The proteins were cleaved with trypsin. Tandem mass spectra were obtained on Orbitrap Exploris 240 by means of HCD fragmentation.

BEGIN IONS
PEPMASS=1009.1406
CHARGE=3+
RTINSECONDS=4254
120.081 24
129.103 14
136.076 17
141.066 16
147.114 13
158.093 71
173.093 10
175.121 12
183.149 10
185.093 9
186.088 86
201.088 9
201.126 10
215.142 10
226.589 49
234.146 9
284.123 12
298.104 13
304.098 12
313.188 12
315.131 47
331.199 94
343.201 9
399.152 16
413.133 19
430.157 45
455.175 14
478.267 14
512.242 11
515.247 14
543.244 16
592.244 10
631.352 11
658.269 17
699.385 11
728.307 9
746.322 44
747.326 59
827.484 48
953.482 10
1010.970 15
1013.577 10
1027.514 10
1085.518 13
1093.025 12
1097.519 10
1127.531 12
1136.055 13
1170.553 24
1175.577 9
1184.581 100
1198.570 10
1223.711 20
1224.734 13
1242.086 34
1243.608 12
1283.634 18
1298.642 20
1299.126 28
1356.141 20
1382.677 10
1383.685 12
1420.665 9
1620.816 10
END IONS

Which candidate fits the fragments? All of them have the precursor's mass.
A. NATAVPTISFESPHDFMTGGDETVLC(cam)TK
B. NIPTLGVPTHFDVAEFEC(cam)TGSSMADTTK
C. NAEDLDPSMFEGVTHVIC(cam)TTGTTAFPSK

Select C (NAEDLDPSMFEGVTHVIC(cam)TTGTTAFPSK). b and y ions with a match: 3 for A, 1 for B and 19 for C.

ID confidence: secure, 99%
Peaks accounted for:
- 147.114: y1
- 234.146: y2
- 331.199: y3
- 478.267: y4
- 1170.553: y11
- 1283.634: y12
- 1620.816: y15
- 953.482: y18²⁺
- 1136.055: y21²⁺
- 1184.581: y22²⁺
- 1242.086: y23²⁺
- 1298.642: y24²⁺
- 1356.141: y25²⁺
- 1420.665: y26²⁺
- 186.088: b2
- 315.131: b3
- 430.157: b4
- 543.244: b5
- 658.269: b6
- 129.103: y1-H2O
- 313.188: y3-H2O
- 1127.531: y21-NH3²⁺
- 1175.577: y22-H2O²⁺
- 298.104: b3-NH3
- 413.133: b4-NH3
- 158.093: a2
- 515.247: a5
- 173.093: int. TA
- 185.093: int. PS
- 201.088: int. AE
- 201.126: int. VT
- 592.244: int. PSMFE
- 120.081: immonium F